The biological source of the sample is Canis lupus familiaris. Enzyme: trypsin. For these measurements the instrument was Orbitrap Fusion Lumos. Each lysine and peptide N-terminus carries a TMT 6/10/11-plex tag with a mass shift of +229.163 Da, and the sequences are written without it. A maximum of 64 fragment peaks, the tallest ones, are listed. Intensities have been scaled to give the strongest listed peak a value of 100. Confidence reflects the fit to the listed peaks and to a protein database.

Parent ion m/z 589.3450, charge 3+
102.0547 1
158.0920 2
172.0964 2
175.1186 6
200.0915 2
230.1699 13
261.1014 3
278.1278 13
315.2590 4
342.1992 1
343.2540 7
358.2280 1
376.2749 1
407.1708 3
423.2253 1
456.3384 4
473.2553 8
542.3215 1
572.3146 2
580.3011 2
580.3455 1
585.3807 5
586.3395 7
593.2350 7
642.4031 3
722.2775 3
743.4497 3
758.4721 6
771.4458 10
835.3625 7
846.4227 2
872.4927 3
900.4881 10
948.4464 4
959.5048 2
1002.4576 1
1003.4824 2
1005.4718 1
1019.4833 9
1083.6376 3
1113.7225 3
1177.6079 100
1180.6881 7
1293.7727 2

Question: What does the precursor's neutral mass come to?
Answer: That works out to 1765.013 Da: (m/z − 1.00728) × 3.

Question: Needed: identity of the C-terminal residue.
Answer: R, arginine.

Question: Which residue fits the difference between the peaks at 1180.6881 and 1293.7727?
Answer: A residue mass of 113.0841, that of leucine or isoleucine (L/I), matches the observed gap of 113.0846.

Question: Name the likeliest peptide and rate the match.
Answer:
* QDLPPLDEKPR, 99%

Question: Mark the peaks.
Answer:
imm. E: 102.0547
y1-17: 158.0920
y1: 175.1186
tag ion: 230.1699
b1: 358.2280
b2: 473.2553
y7(2+): 542.3215
b3: 586.3395
y4: 758.4721
y7: 1083.6376
y8: 1180.6881
y9: 1293.7727

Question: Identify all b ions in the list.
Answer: b1, b2 and b3.

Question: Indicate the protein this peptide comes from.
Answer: Heat shock 70 kDa protein 4L (HSPA4L, A0A8C0MXY5), residues 312 to 322.